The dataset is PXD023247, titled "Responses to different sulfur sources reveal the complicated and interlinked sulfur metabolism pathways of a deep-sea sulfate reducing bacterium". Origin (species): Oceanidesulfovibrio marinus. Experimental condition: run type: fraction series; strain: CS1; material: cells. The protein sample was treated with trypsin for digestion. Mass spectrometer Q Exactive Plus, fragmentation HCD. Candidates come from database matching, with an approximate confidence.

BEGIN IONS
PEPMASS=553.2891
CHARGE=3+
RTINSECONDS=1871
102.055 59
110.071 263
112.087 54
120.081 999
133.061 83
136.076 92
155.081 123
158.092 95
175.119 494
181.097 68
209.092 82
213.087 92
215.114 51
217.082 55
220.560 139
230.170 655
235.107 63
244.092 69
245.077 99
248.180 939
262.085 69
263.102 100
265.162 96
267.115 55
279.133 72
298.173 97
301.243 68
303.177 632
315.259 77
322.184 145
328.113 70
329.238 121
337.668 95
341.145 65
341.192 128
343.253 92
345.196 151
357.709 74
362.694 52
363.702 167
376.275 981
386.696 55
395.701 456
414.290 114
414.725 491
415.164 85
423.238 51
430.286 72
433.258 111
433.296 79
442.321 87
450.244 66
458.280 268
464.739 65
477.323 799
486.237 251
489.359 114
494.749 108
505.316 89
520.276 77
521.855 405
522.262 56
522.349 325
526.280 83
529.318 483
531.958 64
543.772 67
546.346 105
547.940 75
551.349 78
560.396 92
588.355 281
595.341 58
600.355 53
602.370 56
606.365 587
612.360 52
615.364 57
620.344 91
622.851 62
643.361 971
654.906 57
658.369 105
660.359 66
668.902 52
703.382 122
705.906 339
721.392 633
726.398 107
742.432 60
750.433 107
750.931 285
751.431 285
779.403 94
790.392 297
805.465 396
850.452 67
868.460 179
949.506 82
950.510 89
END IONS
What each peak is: immonium E (102.055); immonium F (120.081); tag ion (230.170); b1 (345.196); y1 (376.275); a2 (430.286); b2 (458.280); y2 (477.323); b3 (529.318); p-CH4SO(3+) (531.958); y3-H2O (588.355); y3 (606.365); a4 (615.364); b4 (643.361); y4-H2O (703.382); y4 (721.392); b5-CH4SO (726.398); b5 (790.392); y5-H2O (850.452); y5 (868.460)
Peptide call: [TMT6plex]-DIANM[Oxidation]FDETK[TMT6plex] [0.99]
Calculated mass: 1656.8435 Da | Bonds covered: 9 of 9 | From protein: Cyclic nucleotide-binding domain-containing protein (DQK91_00390, A0A6P1ZPJ3) | Residues whose order the peaks leave open: none